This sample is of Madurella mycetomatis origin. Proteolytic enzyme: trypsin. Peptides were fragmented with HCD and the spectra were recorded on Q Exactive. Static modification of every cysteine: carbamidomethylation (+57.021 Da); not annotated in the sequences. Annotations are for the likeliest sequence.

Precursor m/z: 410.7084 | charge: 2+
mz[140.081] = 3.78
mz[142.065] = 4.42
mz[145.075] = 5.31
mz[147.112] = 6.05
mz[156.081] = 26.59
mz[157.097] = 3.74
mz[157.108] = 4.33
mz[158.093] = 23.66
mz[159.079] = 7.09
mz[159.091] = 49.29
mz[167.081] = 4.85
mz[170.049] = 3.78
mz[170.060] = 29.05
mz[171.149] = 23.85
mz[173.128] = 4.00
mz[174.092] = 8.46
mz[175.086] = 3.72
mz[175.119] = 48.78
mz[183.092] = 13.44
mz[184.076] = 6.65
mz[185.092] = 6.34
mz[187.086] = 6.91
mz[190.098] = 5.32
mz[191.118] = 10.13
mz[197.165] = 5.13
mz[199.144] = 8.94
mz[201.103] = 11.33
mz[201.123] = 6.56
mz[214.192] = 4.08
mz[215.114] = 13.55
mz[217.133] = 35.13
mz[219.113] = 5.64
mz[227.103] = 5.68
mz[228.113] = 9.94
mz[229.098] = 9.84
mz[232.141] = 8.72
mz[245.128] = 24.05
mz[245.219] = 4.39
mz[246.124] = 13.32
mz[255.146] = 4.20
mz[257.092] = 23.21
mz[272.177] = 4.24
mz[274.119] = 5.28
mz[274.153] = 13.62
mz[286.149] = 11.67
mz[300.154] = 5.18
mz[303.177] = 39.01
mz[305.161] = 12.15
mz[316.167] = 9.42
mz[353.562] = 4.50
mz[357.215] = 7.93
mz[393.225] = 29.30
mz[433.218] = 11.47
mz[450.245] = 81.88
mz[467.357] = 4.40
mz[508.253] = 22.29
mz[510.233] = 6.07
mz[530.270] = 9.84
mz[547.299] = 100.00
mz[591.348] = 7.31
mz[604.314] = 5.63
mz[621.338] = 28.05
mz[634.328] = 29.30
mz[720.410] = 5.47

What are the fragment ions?
y1 +R 175.119
y2 +G 232.141
y3 +A 303.177
y4 +F 450.245
y5 +P 547.299
y5^2 274.153
y6 +S 634.328
b2 +WS 274.119
y1-H2O 157.108
y1-NH3 158.093
y2-NH3 215.114
y3-NH3 286.149
y4-NH3 433.218
y5-NH3 530.270
a2 246.124
int SP-CO 157.097
int SP-H2O 167.081
int SP 185.092
int FA-CO 191.118
int PF-CO 217.133
int FA 219.113
int PF 245.128
int PFA 316.167
immonium W 159.091

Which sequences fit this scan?
WSPFAGR
ID confidence: 99%

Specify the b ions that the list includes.
b2.

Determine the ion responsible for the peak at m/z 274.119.
The annotation at m/z 274.119 is b2, which stands for the first 2 residues (WS), charge 1+.